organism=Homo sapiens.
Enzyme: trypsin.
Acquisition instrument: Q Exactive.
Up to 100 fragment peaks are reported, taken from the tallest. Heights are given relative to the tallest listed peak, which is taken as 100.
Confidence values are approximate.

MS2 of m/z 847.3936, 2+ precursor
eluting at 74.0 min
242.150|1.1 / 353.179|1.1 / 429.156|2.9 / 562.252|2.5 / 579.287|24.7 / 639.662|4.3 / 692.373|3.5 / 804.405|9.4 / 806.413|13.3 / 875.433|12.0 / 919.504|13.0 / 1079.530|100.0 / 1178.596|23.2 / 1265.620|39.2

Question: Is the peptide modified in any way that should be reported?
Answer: Yes, specifically carbamidomethylation on C1 and carbamidomethylation on C7.

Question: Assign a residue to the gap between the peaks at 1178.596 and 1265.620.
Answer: Taking the difference yields 87.024, in agreement with serine (S), residue mass 87.032.

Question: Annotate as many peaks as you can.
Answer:
579.29 → y5
692.37 → y6 +L
806.41 → y7 +N
919.50 → y8 +I
1079.53 → y9 +C(+57.02)
1178.60 → y10 +V
1265.62 → y11 +S
429.16 → b4

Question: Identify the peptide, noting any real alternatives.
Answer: C(+57.02)GPNSVC(+57.02)INLPGSYR (99%)

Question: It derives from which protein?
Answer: Nidogen-2 (NID2, Q14112), residues 812 to 826.

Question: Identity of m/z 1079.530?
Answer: The ion observed at m/z 1079.530 is y9. It represents the last 9 residues (CINLPGSYR), charge 1+.

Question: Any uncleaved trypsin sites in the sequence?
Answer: The peptide contains none.

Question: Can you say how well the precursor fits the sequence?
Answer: The calculated m/z comes out at 847.3929, for an error of +0.8 ppm.